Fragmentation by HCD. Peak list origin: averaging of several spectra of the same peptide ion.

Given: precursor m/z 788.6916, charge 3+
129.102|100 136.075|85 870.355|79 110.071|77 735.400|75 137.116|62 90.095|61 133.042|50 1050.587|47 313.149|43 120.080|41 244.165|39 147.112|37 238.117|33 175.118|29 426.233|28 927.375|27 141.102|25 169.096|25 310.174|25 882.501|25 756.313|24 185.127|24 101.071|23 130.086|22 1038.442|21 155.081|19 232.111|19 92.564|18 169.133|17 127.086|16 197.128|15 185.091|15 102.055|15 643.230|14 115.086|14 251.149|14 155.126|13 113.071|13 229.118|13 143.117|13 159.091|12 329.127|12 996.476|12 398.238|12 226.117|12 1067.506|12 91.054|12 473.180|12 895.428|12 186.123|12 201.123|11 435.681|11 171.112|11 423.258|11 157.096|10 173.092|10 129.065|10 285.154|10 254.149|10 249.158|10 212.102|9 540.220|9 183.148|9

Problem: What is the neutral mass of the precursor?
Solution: That works out to 2363.053 Da: (m/z − 1.00728) × 3.

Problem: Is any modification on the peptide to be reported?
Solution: Yes. Reportable: carbamidomethylation on C2, carbamidomethylation on C10 and carbamidomethylation on C14.

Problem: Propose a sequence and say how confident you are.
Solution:
1. LC(cam)EHCLNPAC(cam)VATC(cam)PSGAIYK	0.99

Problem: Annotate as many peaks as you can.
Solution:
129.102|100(y1-H2O) 136.075|85(imm Y) 870.355|79(b7) 110.071|77(imm H) 735.400|75(y7) 137.116|62(?) 90.095|61(?) 133.042|50(imm C(cam)) 1050.587|47(?) 313.149|43(internal PSGA) 120.080|41(?) 244.165|39(?) 147.112|37(y1) 238.117|33(?) 175.118|29(?) 426.233|28(internal PSGAI) 927.375|27(b17-NH3++) 141.102|25(?) 169.096|25(?) 310.174|25(y2) 882.501|25(?) 756.313|24(b6) 185.127|24(?) 101.071|23(?) 130.086|22(y1-NH3) 1038.442|21(b9) 155.081|19(?) 232.111|19(?) 92.564|18(?) 169.133|17(?) 127.086|16(?) 197.128|15(?) 185.091|15(?) 102.055|15(imm E) 643.230|14(b5) 115.086|14(?) 251.149|14(?) 155.126|13(?) 113.071|13(?) 229.118|13(?) 143.117|13(?) 159.091|12(?) 329.127|12(internal PAC(cam)) 996.476|12(y9) 398.238|12(?) 226.117|12(?) 1067.506|12(y10) 91.054|12(?) 473.180|12(?) 895.428|12(y8) 186.123|12(?) 201.123|11(?) 435.681|11(b7++) 171.112|11(?) 423.258|11(y3) 157.096|10(?) 173.092|10(?) 129.065|10(?) 285.154|10(?) 254.149|10(?) 249.158|10(?) 212.102|9(?) 540.220|9(b4) 183.148|9(?)

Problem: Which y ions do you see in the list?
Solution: y1, y2, y3, y7, y8, y9 and y10.